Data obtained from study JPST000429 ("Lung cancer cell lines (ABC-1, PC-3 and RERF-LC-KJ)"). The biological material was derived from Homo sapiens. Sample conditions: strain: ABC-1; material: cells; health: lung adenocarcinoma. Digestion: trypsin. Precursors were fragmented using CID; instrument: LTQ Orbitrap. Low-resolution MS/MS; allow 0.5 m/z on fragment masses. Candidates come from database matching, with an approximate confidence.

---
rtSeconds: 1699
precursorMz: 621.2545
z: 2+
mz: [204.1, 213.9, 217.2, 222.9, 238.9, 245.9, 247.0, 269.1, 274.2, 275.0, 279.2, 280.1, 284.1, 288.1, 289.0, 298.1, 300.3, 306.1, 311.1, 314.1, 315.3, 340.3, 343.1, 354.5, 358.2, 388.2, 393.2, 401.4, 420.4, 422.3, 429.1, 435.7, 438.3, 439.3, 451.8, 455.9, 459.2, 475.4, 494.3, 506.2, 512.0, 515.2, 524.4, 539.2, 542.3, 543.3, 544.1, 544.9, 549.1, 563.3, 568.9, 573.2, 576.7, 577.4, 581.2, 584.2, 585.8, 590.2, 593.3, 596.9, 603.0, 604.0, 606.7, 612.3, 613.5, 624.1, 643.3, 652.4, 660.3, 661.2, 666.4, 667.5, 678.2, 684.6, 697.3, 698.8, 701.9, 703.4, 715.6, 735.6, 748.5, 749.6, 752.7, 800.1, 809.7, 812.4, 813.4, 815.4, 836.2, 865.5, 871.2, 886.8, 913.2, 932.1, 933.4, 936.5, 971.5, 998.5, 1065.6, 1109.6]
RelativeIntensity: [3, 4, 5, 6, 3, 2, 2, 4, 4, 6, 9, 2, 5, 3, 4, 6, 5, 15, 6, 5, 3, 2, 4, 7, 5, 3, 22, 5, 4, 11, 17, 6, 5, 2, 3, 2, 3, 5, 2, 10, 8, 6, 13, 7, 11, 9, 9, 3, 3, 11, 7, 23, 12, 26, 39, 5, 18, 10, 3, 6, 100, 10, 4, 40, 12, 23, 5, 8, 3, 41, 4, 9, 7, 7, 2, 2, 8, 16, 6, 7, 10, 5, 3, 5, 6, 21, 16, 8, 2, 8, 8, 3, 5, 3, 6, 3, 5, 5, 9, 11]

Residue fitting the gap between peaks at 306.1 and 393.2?
Gap: 87.1 | Match: serine (S) | Residue mass: 87.0

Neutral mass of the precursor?
1240.494 Da, i.e. (m/z − 1.00728) × 2.

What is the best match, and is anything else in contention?
SWNSDASTSEAS [very high]

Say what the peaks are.
274.2 (b2+) | 288.1 (y3-H2O+) | 306.1 (y3+) | 388.2 (b3+) | 393.2 (y4+) | 494.3 (y5+) | 563.3 (y6-H2O+) | 573.2 (b5-NH3+) | 581.2 (y6+) | 590.2 (b5+) | 612.3 (precursor-H2O++) | 661.2 (b6+)

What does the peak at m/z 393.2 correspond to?
The ion observed at m/z 393.2 is y4+. It represents the last 4 residues (SEAS), charge 1+.